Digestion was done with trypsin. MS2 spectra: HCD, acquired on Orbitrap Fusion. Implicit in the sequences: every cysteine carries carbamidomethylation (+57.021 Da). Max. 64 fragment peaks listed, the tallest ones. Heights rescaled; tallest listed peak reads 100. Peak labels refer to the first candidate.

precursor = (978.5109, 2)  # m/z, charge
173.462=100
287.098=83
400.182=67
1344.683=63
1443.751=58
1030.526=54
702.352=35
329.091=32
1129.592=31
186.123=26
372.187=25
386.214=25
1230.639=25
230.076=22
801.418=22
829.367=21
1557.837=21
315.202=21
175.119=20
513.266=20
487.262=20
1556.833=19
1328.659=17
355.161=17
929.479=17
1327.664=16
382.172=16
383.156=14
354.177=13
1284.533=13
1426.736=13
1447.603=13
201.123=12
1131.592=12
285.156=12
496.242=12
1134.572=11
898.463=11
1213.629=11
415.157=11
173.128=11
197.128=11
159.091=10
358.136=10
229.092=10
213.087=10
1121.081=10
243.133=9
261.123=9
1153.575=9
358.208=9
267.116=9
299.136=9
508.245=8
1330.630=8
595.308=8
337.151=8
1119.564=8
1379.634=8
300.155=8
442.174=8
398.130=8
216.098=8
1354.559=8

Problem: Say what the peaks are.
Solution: y1 at 175.119 | y3 at 386.214 | y4 at 487.262 | y6 at 702.352 | y7 at 801.418 | y8 at 929.479 | y9 at 1030.526 | y10 at 1129.592 | y11 at 1230.639 | y12 at 1344.683 | y13 at 1443.751 | y14 at 1556.833 | b2 at 230.076 | b3 at 287.098 | b4 at 400.182 | b5 at 513.266 | y12-NH3 at 1327.664 | y13-NH3 at 1426.736 | b4-H2O at 382.172 | b4-NH3 at 383.156 | b5-NH3 at 496.242 | b6-NH3 at 595.308 | a4 at 372.187 | int(TV-CO) at 173.128 | int(TV) at 201.123 | int(NT) at 216.098 | int(NGL) at 285.156 | y12-NH3 13C at 1328.659 | y14 13C at 1557.837

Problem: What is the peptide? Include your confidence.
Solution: DNGLIVNTVTQVTNTPNR
Probability correct: 0.98
Could also be: none